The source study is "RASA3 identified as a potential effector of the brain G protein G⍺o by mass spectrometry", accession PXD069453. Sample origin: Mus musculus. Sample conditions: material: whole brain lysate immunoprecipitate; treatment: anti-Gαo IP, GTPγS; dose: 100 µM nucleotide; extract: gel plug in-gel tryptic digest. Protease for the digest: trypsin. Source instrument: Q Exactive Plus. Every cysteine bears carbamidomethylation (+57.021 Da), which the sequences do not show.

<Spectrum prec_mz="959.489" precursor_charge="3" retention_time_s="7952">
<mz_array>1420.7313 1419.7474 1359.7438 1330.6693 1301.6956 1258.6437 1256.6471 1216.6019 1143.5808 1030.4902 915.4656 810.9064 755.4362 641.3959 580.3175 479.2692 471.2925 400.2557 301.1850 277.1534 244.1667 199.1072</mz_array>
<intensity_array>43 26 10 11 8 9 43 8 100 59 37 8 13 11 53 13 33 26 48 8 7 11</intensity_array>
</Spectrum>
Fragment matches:
mz,ion
244.1667,y2 +PK
301.1850,y3 +G
400.2557,y4 +V
471.2925,y5 +A
641.3959,y7 +GI
755.4362,y8 +N
915.4656,y9 +C
1030.4902,y10 +D
1143.5808,y11 +L
1256.6471,y12 +I
1419.7474,y13 +Y
199.1072,b2 +TP
580.3175,b5 +PQR
1216.6019,b11
810.9064,b14++ +LQY
1330.6693,y24-H2O++
277.1534,int YI
479.2692,int PPQR
Candidate: TPPQRPPPQGCLQYILDCNGIAVGPK
Assignment confidence: very high
Monoisotopic mass: 2875.4473 Da; Share of listed intensity explained: 88%; Cleavages seen: 14 of 25; From protein: Isoform IIb of Synapsin-2 (Syn2, Q64332-2); Species: Mus musculus; Residues whose order the peaks leave open: T1-P2, P3-R5, P6-C11, L12-Q13, G20-I21, P25-K26